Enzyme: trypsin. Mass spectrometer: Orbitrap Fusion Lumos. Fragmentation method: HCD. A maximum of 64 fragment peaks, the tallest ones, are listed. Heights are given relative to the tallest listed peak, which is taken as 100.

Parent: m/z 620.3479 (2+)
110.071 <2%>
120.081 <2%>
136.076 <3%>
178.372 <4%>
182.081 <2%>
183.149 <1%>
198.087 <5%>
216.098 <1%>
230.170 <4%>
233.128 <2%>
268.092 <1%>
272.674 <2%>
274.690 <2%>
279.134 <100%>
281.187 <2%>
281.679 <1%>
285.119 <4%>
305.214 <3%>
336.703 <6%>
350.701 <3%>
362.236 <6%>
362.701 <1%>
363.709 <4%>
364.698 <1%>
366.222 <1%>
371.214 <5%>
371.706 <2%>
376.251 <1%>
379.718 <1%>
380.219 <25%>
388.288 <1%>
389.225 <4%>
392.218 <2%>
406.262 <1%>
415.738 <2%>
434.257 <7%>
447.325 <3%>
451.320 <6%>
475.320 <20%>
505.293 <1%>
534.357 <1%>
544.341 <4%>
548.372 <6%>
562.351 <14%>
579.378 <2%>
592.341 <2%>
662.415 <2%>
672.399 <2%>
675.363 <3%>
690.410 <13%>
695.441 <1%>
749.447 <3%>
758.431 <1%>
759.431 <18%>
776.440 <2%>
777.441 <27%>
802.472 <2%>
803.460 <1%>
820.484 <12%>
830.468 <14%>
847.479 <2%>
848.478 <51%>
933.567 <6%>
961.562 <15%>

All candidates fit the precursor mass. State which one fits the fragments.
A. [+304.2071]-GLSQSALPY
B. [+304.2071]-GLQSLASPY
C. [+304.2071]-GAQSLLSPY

The answer is A. Series b and y, matched ions: 10 for A, 6 for B and 5 for C.

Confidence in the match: high
Peak annotations:
- 279.134: y2
- 848.478: b6
- 777.441: b5
- 475.320: b2
- 759.431: b5-H2O
- 961.562: b7
- 562.351: b3
- 830.468: b6-H2O
- 690.410: b4
- 820.484: a6
- 362.236: b1
- 933.567: a7
- 198.087: int(SQ-H2O)
- 544.341: b3-H2O
- 749.447: a5
- 447.325: a2
- 305.214: intact tag
- 136.076: imm(Y)
- 182.081: y1
- 672.399: b4-H2O
- 662.415: a4
- 392.218: y3
- 534.357: a3
- 216.098: int(SQ)